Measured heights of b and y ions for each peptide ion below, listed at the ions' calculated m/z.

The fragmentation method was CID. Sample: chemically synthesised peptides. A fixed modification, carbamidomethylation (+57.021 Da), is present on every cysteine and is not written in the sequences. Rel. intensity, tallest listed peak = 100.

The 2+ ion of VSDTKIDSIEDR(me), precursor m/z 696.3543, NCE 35
302.135 2 (b3)
304.162 18 (y2)
374.677 2 (y6++)
403.182 21 (b4)
433.204 8 (y3)
495.267 11 (y8++)
531.277 11 (b5)
544.777 2 (b10++)
546.288 70 (y4)
603.304 22 (y10++)
633.320 42 (y5)
644.361 31 (b6)
646.820 22 (y11++)
748.347 84 (y6)
759.388 21 (b7)
846.420 2 (b8)
861.431 100 (y7)
959.504 6 (b9)
989.526 19 (y8)
1088.547 13 (b10)
1090.574 7 (y9)
1203.574 12 (b11)
1205.601 4 (y10)
1292.633 1 (y11)

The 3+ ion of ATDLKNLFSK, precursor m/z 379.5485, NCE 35
147.113 7 (y1)
173.092 15 (b2)
191.110 3 (y3++)
234.145 14 (y2)
247.652 8 (y4++)
265.153 1 (b5++)
288.119 9 (b3)
304.674 1 (y5++)
322.174 25 (b6++)
368.721 21 (y6++)
381.213 3 (y3)
401.203 9 (b4)
425.263 19 (y7++)
452.250 2 (b8++)
482.777 100 (y8++)
494.297 41 (y4)
495.766 4 (b9++)
529.298 6 (b5)
533.301 27 (y9++)
643.341 6 (b6)
736.435 3 (y6)
756.425 1 (b7)

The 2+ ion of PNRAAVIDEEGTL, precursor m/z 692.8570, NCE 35
233.150 4 (y2)
290.171 2 (y3)
368.204 7 (b3)
419.214 14 (y4)
439.241 7 (b4)
483.754 8 (b9++)
510.278 24 (b5)
548.256 32 (y5)
576.786 22 (b11++)
587.309 4 (y11++)
609.347 64 (b6)
627.310 48 (b12++)
644.331 6 (y12++)
663.283 26 (y6)
722.431 100 (b7)
776.367 18 (y7)
837.458 53 (b8)
875.436 9 (y8)
946.473 2 (y9)
966.500 26 (b9)
1017.510 3 (y10)
1095.543 22 (b10)
1152.564 16 (b11)
1173.611 2 (y11)
1253.612 2 (b12)

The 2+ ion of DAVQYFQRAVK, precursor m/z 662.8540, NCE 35
187.071 3 (b2)
246.181 7 (y2)
286.140 19 (b3)
317.218 6 (y3)
374.727 1 (y6++)
414.198 8 (b4)
456.259 7 (y7++)
473.319 27 (y4)
504.749 58 (b8++)
520.288 50 (y8++)
540.267 23 (b9++)
569.822 42 (y9++)
577.262 14 (b5)
589.801 5 (b10++)
601.378 30 (y5)
605.341 98 (y10++)
724.330 9 (b6)
748.446 72 (y6)
852.389 4 (b7)
911.510 100 (y7)
1008.490 15 (b8)
1039.568 47 (y8)
1079.527 47 (b9)
1138.637 3 (y9)
1178.595 85 (b10)

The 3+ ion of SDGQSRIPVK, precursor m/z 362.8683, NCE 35
147.113 2 (y1)
203.066 15 (b2)
246.181 1 (y2)
306.713 2 (y5++)
316.143 1 (b6++)
343.234 10 (y3)
350.229 9 (y6++)
372.685 1 (b7++)
388.146 1 (b4)
414.259 8 (y7++)
421.212 2 (b8++)
442.769 100 (y8++)
456.318 4 (y4)
470.746 2 (b9++)
500.283 30 (y9++)